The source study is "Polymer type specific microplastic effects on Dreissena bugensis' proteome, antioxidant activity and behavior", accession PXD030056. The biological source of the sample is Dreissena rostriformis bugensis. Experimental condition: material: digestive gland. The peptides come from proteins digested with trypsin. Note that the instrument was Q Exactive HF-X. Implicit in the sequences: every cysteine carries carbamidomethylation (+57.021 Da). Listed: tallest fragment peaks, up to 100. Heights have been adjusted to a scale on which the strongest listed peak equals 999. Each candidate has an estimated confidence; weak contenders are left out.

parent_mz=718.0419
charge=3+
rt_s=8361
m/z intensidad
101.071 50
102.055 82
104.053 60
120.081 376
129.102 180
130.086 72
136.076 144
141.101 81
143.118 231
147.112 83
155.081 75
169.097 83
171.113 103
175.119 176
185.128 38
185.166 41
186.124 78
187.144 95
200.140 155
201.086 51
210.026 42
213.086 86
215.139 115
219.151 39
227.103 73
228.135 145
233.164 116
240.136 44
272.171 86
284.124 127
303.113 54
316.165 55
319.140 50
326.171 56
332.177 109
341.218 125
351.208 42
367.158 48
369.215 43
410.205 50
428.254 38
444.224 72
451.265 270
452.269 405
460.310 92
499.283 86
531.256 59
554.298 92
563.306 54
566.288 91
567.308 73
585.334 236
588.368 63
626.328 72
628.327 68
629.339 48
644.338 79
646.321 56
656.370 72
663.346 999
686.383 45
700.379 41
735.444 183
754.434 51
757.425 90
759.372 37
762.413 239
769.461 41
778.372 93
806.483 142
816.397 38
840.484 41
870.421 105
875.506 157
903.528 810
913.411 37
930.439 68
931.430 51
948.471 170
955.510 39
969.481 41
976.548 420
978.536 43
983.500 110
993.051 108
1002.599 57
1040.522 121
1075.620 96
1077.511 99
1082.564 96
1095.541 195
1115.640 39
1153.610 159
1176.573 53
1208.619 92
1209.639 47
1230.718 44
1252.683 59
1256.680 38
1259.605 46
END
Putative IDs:
1) GKELAEMGNFVTLVPDLYR (99%)
Chemical formula: C97H154N24O29S | Precursor error: +0.2 ppm | Cleavages seen: 15 of 18 | Order taken from the database: G1-K2, E3-L4, L17-Y18
Fragment annotation: {"663.346": "y5", "976.548": "y8", "120.081": "imm(F)", "451.265": "y3", "762.413": "y6", "175.119": "y1", "875.506": "y7", "136.076": "imm(Y)", "332.177": "y5²⁺", "1077.511": "b10", "1075.620": "y9", "566.288": "y4", "499.283": "b5", "169.097": "b2-NH3", "102.055": "imm(E)", "186.124": "b2", "628.327": "b6", "930.439": "b9", "104.053": "imm(M)", "326.171": "int PDL", "646.321": "y5-NH3", "303.113": "int MGN", "1176.573": "b11", "319.140": "int GNF", "1259.605": "b12-H2O", "428.254": "b4", "816.397": "b8", "759.372": "b7", "913.411": "b9-NH3"}